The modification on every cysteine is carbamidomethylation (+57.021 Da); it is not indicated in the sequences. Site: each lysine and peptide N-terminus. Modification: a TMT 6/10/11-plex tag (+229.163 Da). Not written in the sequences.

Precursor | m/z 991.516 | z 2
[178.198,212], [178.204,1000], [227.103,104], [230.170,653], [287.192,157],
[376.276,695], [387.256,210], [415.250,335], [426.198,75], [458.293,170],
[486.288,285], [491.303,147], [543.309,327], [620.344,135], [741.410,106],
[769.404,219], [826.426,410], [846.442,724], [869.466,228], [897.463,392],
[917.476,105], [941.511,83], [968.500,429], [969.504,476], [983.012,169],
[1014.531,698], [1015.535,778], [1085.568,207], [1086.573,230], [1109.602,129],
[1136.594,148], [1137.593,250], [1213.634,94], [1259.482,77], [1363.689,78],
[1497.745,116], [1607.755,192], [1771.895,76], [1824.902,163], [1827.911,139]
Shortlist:
- GQAGPEGAAPAPEEDK, probability 0.99
Calculated monoisotopic mass: 1981.0158 Da | Bond coverage: 13 of 15 | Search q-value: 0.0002 | Protein match: Hypoxia up-regulated protein 1 (Hyou1, Q9JKR6) | Position in protein: 670-685 | Species: Mus musculus | Neutral mass: 1981.017 Da | Residues whose order the peaks leave open: P5-E6, P12-E13
Ion assignments:
[178.198,212] = unknown, [178.204,1000] = unknown, [227.103,104] = int. PE, [230.170,653] = tag ion, [287.192,157] = b1,
[376.276,695] = y1, [387.256,210] = a2, [415.250,335] = b2, [426.198,75] = int. PEGAA, [458.293,170] = a3,
[486.288,285] = b3, [491.303,147] = y2, [543.309,327] = b4, [620.344,135] = y3, [741.410,106] = a6,
[769.404,219] = b6, [826.426,410] = b7, [846.442,724] = y5, [869.466,228] = a8, [897.463,392] = b8,
[917.476,105] = y6, [941.511,83] = unknown, [968.500,429] = b9, [969.504,476] = b9 iso1, [983.012,169] = unknown,
[1014.531,698] = y7, [1015.535,778] = y7 iso1, [1085.568,207] = y8, [1086.573,230] = y8 iso1, [1109.602,129] = unknown,
[1136.594,148] = b11, [1137.593,250] = unknown, [1213.634,94] = y10, [1259.482,77] = unknown, [1363.689,78] = unknown,
[1497.745,116] = unknown, [1607.755,192] = unknown, [1771.895,76] = unknown, [1824.902,163] = unknown, [1827.911,139] = unknown

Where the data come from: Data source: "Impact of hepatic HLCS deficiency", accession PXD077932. Material from Mus musculus was analysed. Sample conditions: run type: fraction series; material: liver; genotype: Hlcs floxed; time: 24 h fasted; tmt mix: eGFP-injected control and iCre-injected Hlcs liver knockout; fraction: 5. The sample was digested using trypsin. Instrument used: Orbitrap Fusion Lumos. Fragmentation used: HCD.